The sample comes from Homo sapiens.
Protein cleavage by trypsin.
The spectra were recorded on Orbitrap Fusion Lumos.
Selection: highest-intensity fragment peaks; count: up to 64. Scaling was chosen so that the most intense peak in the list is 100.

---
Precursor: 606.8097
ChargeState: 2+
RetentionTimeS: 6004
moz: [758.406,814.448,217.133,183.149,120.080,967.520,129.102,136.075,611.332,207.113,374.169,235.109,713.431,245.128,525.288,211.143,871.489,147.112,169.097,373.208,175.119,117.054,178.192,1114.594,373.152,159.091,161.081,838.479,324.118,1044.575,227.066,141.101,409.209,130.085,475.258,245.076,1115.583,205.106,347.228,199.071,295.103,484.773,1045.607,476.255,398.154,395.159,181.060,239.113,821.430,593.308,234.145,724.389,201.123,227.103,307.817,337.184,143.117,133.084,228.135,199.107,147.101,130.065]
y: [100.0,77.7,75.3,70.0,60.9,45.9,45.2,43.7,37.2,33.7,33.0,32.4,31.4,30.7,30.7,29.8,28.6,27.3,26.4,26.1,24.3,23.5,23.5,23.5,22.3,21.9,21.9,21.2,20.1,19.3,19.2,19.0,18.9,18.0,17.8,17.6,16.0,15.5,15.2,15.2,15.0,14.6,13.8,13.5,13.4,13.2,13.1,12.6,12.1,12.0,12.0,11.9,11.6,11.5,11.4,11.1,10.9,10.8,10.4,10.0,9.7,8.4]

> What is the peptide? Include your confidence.
1) EDPIFTYLSK [99%]

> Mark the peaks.
* 147.112 = y1 +K
* 234.145 = y2 +S
* 347.228 = y3 +L
* 611.332 = y5 +TY
* 758.406 = y6 +F
* 871.489 = y7 +I
* 484.773 = y8(2+) +P
* 245.076 = b2 +ED
* 129.102 = y1-18
* 130.085 = y1-17
* 227.066 = b2-18
* 324.118 = b3-18
* 120.080 = imm. F
* 136.075 = imm. Y

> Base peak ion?
m/z 758.406 = y6; the last 6 residues (FTYLSK), charge 1+.